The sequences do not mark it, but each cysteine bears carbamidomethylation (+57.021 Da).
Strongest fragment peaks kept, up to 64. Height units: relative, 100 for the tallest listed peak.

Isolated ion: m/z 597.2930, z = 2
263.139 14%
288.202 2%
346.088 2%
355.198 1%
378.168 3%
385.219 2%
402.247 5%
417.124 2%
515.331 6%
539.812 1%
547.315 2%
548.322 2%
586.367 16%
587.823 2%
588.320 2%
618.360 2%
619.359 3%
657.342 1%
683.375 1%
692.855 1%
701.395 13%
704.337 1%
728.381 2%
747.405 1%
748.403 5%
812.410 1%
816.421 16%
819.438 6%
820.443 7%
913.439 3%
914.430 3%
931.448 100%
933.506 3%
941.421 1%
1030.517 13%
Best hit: YVDDDALNLR
Probability correct: 0.99
PTMs: none
Chemical formula: C51H80N14O19
Calculated monoisotopic mass: 1192.5724 Da
Intensity explained: 81%
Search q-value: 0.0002
Explained peaks:
y2	288.202
y3	402.247
y4	515.331
y5	586.367
y6	701.395
y7	816.421
y8	931.448
y9	1030.517
b2	263.139
b3	378.168
y3-NH3	385.219
y8-H2O	913.439
y8-NH3	914.430
internal DDD	346.088
internal DDDA	417.124

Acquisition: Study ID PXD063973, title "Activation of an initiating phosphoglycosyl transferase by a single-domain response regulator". The sample derives from Myxococcus xanthus DK 1622. The sample: strain: DK1622 background; material: cells. Enzyme: trypsin. Instrument used: Orbitrap Exploris 480. Fragmentation used: HCD.